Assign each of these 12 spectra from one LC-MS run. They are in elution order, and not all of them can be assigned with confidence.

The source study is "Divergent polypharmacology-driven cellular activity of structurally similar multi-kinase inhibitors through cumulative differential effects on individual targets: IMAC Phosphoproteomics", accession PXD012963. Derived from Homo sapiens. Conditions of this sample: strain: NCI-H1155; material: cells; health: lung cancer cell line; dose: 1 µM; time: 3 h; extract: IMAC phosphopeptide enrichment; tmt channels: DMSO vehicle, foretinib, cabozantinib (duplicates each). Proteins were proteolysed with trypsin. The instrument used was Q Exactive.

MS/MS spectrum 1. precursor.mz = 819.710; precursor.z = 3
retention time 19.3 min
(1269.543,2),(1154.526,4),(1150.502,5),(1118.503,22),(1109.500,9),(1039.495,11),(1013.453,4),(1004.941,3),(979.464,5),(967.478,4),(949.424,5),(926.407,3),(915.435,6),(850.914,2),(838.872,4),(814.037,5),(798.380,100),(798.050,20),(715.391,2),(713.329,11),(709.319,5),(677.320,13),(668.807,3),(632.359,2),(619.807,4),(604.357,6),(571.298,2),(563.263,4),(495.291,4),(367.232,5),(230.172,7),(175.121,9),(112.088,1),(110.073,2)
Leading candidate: [TMT6plex]-HQHM[Oxidation]HDRDDLYAEQMER with an M+1 precursor
Match probability: 99%
Not ruled out: none found
Mods: a TMT 6/10/11-plex tag on the N-terminus and oxidation on M4; Protein match: FACT complex subunit SPT16 (SUPT16H, Q9Y5B9); Observed mass: 2456.108 Da (M+1 peak)
Interpreted peaks: {"798.380": "p-CH4SO 3+ isotope", "798.050": "p-CH4SO 3+", "713.329": "y11 2+", "1039.495": "y8", "175.121": "y1", "230.172": "tag ion", "604.357": "a3", "367.232": "b1", "709.319": "b9 2+", "495.291": "b2", "563.263": "y4", "967.478": "b6-CH4SO", "1154.526": "y9", "926.407": "y7", "715.391": "b4-CH4SO", "1269.543": "y10", "110.073": "immonium H", "112.088": "immonium R-NH3"}

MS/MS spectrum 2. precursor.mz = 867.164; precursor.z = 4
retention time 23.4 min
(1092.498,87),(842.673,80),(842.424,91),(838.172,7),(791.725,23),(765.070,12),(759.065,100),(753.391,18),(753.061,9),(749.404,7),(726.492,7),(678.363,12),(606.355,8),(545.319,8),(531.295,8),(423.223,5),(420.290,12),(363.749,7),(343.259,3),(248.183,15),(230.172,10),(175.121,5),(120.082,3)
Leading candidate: [TMT6plex]-ISDSESEDPPRNQAS[Phospho]DSENEELPK[TMT6plex]PR with an M+1 precursor
Match probability: 45%
Not ruled out: [TMT6plex]-ISDSESEDPPRNQASDS[Phospho]ENEELPK[TMT6plex]PR with an M+1 precursor (40%)
These differ only in where the modification sits.
Protein match: Protein IWS1 homolog (IWS1, Q96ST2); Observed mass: 3464.627 Da (M+1 peak)
Interpreted peaks, assuming the first: {"842.424": "p-H3PO4 4+", "1092.498": "b8", "842.673": "p-H3PO4 4+ isotope", "791.725": "y18 3+", "420.290": "y5 2+", "230.172": "tag ion", "606.355": "y8 2+", "545.319": "b3", "726.492": "y4", "363.749": "y4 2+", "175.121": "y1", "343.259": "b1"}

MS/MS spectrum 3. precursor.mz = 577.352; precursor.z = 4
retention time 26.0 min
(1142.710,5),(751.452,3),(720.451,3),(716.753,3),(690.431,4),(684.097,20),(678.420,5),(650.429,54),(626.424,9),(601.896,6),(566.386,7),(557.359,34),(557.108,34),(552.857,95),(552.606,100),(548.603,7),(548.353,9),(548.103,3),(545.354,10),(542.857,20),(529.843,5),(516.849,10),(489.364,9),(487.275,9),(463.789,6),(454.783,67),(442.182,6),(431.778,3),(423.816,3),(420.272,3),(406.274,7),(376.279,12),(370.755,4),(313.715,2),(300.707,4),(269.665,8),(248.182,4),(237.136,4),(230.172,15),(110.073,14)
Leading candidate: [TMT6plex]-LTRPAAS[Phospho]PAVGEK[TMT6plex]LK[TMT6plex] with an M+1 precursor
Match probability: 90%
Not ruled out: none found
Mods: a TMT 6/10/11-plex tag on the N-terminus, phosphorylation on S7, a TMT 6/10/11-plex tag on K13 and a TMT 6/10/11-plex tag on K15; Protein match: CLK4-associating serine/arginine rich protein (CLASRP, Q8N2M8); Observed mass: 2305.379 Da (M+1 peak)
Interpreted peaks: {"552.606": "p-H3PO4 4+", "552.857": "p-H3PO4 4+ isotope", "454.783": "b7-H3PO4 2+", "650.429": "y8 2+", "230.172": "tag ion", "376.279": "y1", "516.849": "y5 2+", "489.364": "y2", "566.386": "y6 2+", "300.707": "b3 2+", "423.816": "y3 2+", "420.272": "b6 2+"}

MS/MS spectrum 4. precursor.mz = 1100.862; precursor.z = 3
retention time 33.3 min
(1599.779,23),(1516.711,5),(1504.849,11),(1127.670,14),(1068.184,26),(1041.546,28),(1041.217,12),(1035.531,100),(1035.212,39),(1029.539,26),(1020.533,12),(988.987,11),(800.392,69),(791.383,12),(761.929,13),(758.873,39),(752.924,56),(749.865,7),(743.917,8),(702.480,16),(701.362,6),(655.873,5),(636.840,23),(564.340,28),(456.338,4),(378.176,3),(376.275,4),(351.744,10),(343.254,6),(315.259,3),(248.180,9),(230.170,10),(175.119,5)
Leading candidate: [TMT6plex]-LLNSTNREDEDT[Phospho]PPNS[Phospho]PNVDLGK[TMT6plex]R with an M+1 precursor
Match probability: 90%
Not ruled out: none found
Mods: a TMT 6/10/11-plex tag on the N-terminus, phosphorylation on T12, phosphorylation on S16 and a TMT 6/10/11-plex tag on K23; Protein match: FYVE, RhoGEF and PH domain-containing protein 1 (FGD1, P98174); Observed mass: 3299.564 Da (M+1 peak)
Interpreted peaks: {"800.392": "b12-H3PO4 2+", "752.924": "y12-H3PO4 2+", "758.873": "b11 2+", "564.340": "y8 2+", "1599.779": "b12-H3PO4", "636.840": "b9 2+", "702.480": "y4", "1127.670": "y8", "1504.849": "y12-H3PO4", "230.170": "tag ion", "351.744": "y4 2+", "749.865": "b11-H2O 2+", "343.254": "b1", "701.362": "b10 2+", "175.119": "y1", "655.873": "y10-H3PO4 2+", "456.338": "b2", "315.259": "a1"}

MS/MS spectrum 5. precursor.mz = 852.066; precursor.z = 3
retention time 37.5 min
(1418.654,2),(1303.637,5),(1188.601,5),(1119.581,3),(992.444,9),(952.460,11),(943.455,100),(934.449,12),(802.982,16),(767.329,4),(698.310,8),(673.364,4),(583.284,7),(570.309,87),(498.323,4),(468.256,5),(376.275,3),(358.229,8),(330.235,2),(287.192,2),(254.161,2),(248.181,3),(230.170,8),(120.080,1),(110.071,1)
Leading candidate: [TMT6plex]-GAPDPRVDDDS[Phospho]LGEFPVTNSR with an M+1 precursor
Match probability: 90%
Not ruled out: none found
Mods: a TMT 6/10/11-plex tag on the N-terminus and phosphorylation on S11; Protein match: Zinc finger protein ubi-d4 (DPF2, Q92785); Observed mass: 2553.176 Da (M+1 peak)
Interpreted peaks: {"943.455": "y17-H3PO4 2+", "570.309": "b4", "992.444": "y17 2+", "698.310": "int PRVDDD", "358.229": "b2", "230.170": "tag ion", "583.284": "int PRVDD", "1303.637": "y12-H3PO4", "468.256": "int DPRV", "1188.601": "y11-H3PO4", "673.364": "y6", "1119.581": "y10", "330.235": "a2", "1418.654": "y13-H3PO4", "254.161": "int PR", "287.192": "b1", "120.080": "immonium F"}

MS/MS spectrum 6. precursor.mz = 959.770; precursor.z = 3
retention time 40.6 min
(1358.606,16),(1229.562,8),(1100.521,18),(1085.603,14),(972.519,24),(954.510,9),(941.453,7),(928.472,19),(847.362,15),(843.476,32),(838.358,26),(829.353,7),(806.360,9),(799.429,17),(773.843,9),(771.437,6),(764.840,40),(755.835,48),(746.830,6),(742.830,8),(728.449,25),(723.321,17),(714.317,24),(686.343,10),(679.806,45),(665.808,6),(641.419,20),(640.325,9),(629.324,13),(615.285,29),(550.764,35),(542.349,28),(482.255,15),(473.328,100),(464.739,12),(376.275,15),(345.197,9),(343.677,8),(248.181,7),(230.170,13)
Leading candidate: [TMT6plex]-DHFGLEGDEESTM[Oxidation]LEDSVS[Phospho]PK[TMT6plex] with an M+1 precursor
Match probability: 99%
Not ruled out: none found
Mods: a TMT 6/10/11-plex tag on the N-terminus, oxidation on M13, phosphorylation on S19 and a TMT 6/10/11-plex tag on K21; Protein match: Talin-1 (TLN1, Q9Y490); Observed mass: 2876.288 Da (M+1 peak)
Interpreted peaks: {"473.328": "y2", "679.806": "b10 2+", "764.840": "b12-H2O 2+", "550.764": "b8 2+", "843.476": "y6-H3PO4", "615.285": "b9 2+", "542.349": "y3-H3PO4", "838.358": "b13-H2O 2+", "728.449": "y5-H3PO4", "714.317": "b11-H2O 2+", "972.519": "y7-H3PO4", "641.419": "y4-H3PO4", "928.472": "b6", "1100.521": "b8", "723.321": "b11 2+", "799.429": "b5", "1358.606": "b10", "482.255": "b2", "847.362": "b13 2+", "376.275": "y1", "1085.603": "y8-H3PO4", "629.324": "b3", "230.170": "tag ion", "464.739": "b6 2+", "686.343": "b4", "640.325": "y3", "773.843": "b12 2+", "345.197": "b1", "1229.562": "b9", "343.677": "b4 2+", "941.453": "y6", "771.437": "a5", "665.808": "y9 2+"}

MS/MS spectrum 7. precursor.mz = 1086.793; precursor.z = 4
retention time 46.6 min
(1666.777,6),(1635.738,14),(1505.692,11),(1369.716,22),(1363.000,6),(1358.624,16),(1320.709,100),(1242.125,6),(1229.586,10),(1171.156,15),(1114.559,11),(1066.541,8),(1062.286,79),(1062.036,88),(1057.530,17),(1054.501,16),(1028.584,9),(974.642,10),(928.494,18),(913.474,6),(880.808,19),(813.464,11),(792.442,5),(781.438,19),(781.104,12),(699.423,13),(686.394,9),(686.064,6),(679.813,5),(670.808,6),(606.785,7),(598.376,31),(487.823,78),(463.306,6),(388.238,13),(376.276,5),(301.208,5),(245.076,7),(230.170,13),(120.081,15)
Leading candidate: [TMT6plex]-ASPITNDGEDEFVPSDGLDK[TMT6plex]DEYTFS[Phospho]PGK[TMT6plex]SK[TMT6plex] with an M+2 precursor
Match probability: 90%
Not ruled out: [TMT6plex]-ASPITNDGEDEFVPSDGLDK[TMT6plex]DEYT[Phospho]FSPGK[TMT6plex]SK[TMT6plex] with an M+2 precursor (10%)
These differ only in where the modification sits.
Mods: a TMT 6/10/11-plex tag on the N-terminus, a TMT 6/10/11-plex tag on K20, phosphorylation on S26, a TMT 6/10/11-plex tag on K29 and a TMT 6/10/11-plex tag on K31; Protein match: DNA topoisomerase 2-beta (TOP2B, Q02880); Observed mass: 4343.143 Da (M+2 peak)
Interpreted peaks, assuming the first: {"1320.709": "y18-H3PO4 2+", "487.823": "y5 2+", "598.376": "b4", "928.494": "b7", "1358.624": "b11", "120.081": "immonium F", "1171.156": "y15-H3PO4 2+", "699.423": "b5", "388.238": "b2", "230.170": "tag ion", "1505.692": "b12", "1114.559": "b9", "813.464": "b6", "1229.586": "b10", "974.642": "y5", "1028.584": "y12-H3PO4 2+", "245.076": "int ED", "913.474": "y18 3+", "463.306": "y2", "301.208": "b1", "792.442": "y10-H3PO4 2+", "376.276": "y1"}

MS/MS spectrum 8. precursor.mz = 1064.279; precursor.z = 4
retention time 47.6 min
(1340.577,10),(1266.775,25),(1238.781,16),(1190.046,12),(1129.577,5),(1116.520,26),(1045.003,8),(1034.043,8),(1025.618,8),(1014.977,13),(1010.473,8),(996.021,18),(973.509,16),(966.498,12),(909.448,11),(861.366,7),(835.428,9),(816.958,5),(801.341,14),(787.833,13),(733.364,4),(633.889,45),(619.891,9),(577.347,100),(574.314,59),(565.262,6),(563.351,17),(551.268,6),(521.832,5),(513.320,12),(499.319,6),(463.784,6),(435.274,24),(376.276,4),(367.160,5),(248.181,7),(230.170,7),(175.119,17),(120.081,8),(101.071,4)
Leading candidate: [TMT6plex]-RVVLGDGVQLPPGDYSTT[Phospho]PGGTLFSTT[Phospho]PGGTRIIYDR with an M+1 precursor
Match probability: 45%
Not ruled out: [TMT6plex]-RVVLGDGVQLPPGDYSTT[Phospho]PGGTLFS[Phospho]TTPGGTRIIYDR with an M+1 precursor (10%); [TMT6plex]-RVVLGDGVQLPPGDYS[Phospho]TTPGGTLFSTT[Phospho]PGGTRIIYDR with an M+1 precursor (10%)
These differ only in where the modification sits.
Observed mass: 4253.087 Da (M+1 peak)
Interpreted peaks, assuming the first: {"577.347": "b9 2+", "574.314": "y10 2+", "633.889": "b10 2+", "1266.775": "b10", "435.274": "b6 2+", "996.021": "y19-H3PO4 2+", "175.119": "y1", "1238.781": "a10", "513.320": "b8 2+", "120.081": "immonium F", "1045.003": "y19 2+", "230.170": "tag ion", "463.784": "b7 2+", "367.160": "int PPGD", "101.071": "immonium Q"}

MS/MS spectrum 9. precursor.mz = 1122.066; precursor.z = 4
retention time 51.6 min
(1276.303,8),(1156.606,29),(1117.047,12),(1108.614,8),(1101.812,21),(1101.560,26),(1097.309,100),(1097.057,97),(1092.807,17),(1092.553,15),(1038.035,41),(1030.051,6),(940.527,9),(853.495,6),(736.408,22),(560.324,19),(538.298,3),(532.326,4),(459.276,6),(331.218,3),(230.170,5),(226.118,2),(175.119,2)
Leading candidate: [TMT6plex]-TQTPPVSPAPQPTEERLPSS[Phospho]PVYEDAASFK[TMT6plex]AELSYR with an M+1 precursor
Match probability: 85%
Not ruled out: none found
Mods: a TMT 6/10/11-plex tag on the N-terminus, phosphorylation on S20 and a TMT 6/10/11-plex tag on K30; Protein match: Src substrate cortactin (CTTN, Q14247); Observed mass: 4484.235 Da (M+1 peak)
Interpreted peaks: {"1097.309": "p-H3PO4 4+", "1038.035": "y16 2+", "1156.606": "b20-H3PO4 2+", "736.408": "y11 2+", "560.324": "b3", "940.527": "b7", "1108.614": "b9", "459.276": "b2", "1030.051": "b17 2+", "853.495": "b6", "230.170": "tag ion", "532.326": "a3", "331.218": "b1", "538.298": "y4", "175.119": "y1", "226.118": "int PQ"}

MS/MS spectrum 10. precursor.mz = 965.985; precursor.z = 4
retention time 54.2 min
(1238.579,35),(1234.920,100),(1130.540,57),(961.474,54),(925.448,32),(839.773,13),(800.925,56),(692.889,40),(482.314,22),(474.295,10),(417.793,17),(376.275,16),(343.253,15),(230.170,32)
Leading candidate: [TMT6plex]-LMQQLQDLEEC[Carbamidomethyl]REELDTDEYEETK[TMT6plex]K[TMT6plex] with an M+1 precursor
Match probability: 90%
Not ruled out: none found
Mods: a TMT 6/10/11-plex tag on the N-terminus, carbamidomethylation on C11, a TMT 6/10/11-plex tag on K24 and a TMT 6/10/11-plex tag on K25; Protein match: Protein LZIC (LZIC, Q8WZA0); Observed mass: 3859.911 Da (M+1 peak)
Interpreted peaks: {"1130.540": "b16 2+", "800.925": "y9 2+", "961.474": "p-NH3 4+", "692.889": "y7 2+", "1238.579": "b18 2+", "925.448": "y18 3+", "230.170": "tag ion", "482.314": "y4 2+", "417.793": "y3 2+", "376.275": "y1", "343.253": "b1", "474.295": "b2"}

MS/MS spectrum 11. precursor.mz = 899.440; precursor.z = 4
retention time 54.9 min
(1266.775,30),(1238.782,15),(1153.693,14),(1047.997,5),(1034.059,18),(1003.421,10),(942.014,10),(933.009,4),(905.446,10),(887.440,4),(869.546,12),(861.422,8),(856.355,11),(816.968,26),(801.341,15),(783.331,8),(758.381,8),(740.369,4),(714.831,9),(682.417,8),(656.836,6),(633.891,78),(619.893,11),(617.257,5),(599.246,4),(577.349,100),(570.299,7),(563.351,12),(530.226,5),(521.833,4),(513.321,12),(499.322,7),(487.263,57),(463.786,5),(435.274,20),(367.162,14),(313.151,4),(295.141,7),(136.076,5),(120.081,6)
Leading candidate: [TMT6plex]-RVVLGDGVQLPPGDYSTT[Phospho]PGGTLFSTT[Phospho]PGGTR with an M+2 precursor
Match probability: 55%
Not ruled out: [TMT6plex]-RVVLGDGVQLPPGDYS[Phospho]TTPGGTLFSTT[Phospho]PGGTR with an M+2 precursor (20%); [TMT6plex]-RVVLGDGVQLPPGDYST[Phospho]TPGGTLFSTT[Phospho]PGGTR with an M+2 precursor (10%)
These differ only in where the modification sits.
Protein match: Eukaryotic translation initiation factor 4E-binding protein 1 (EIF4EBP1, Q13541); Observed mass: 3593.731 Da (M+2 peak)
Interpreted peaks, assuming the first: {"577.349": "b9 2+", "633.891": "b10 2+", "487.263": "y5", "1266.775": "b10", "816.968": "b14 2+", "435.274": "b6 2+", "1034.059": "b18-H3PO4 2+", "1238.782": "a10", "367.162": "int PPGD", "1153.693": "b9", "513.321": "b8 2+", "869.546": "b6", "856.355": "y8", "905.446": "y9-H3PO4", "1003.421": "y9", "942.014": "b16 2+", "714.831": "y14 2+", "758.381": "y8-H3PO4", "682.417": "b11 2+", "570.299": "y6-H3PO4", "120.081": "immonium F", "530.226": "int PPGDY", "617.257": "int PPGDYS", "136.076": "immonium Y", "463.786": "b7 2+", "933.009": "b16-H2O 2+", "313.151": "int PGGT"}

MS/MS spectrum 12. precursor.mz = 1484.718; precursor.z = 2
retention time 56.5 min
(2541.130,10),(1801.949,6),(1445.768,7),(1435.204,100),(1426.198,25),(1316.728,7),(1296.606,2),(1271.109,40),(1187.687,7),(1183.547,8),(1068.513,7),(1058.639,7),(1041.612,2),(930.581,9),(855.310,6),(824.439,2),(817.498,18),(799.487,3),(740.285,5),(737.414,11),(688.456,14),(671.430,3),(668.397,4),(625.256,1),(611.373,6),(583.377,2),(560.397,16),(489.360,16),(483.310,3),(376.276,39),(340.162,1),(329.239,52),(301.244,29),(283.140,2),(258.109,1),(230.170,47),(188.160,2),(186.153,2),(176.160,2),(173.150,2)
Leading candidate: [TMT6plex]-VPGQGS[Phospho]SEDDLQEEEQIEQAIK[TMT6plex] with an M+1 precursor
Match probability: 70%
Not ruled out: [TMT6plex]-VPGQGSS[Phospho]EDDLQEEEQIEQAIK[TMT6plex] with an M+1 precursor (30%)
These differ only in where the modification sits.
Protein match: Secretogranin-2 (SCG2, P13521); Observed mass: 2967.421 Da (M+1 peak)
Interpreted peaks, assuming the first: {"329.239": "b1", "230.170": "tag ion", "1271.109": "y21-H3PO4 2+", "376.276": "y1", "301.244": "a1", "817.498": "y5", "489.360": "y2", "560.397": "y3", "688.456": "y4", "737.414": "b6-H3PO4", "930.581": "y6", "1183.547": "b10-H3PO4", "1316.728": "y9", "1445.768": "y10", "1058.639": "y7", "1187.687": "y8", "1068.513": "b9-H3PO4", "1801.949": "y13", "611.373": "b4", "668.397": "b5", "671.430": "y4-NH3", "483.310": "b3", "799.487": "y5-H2O", "1041.612": "y7-NH3", "283.140": "int PGQ", "583.377": "a4", "824.439": "b7-H3PO4", "340.162": "int PGQG", "258.109": "int QE"}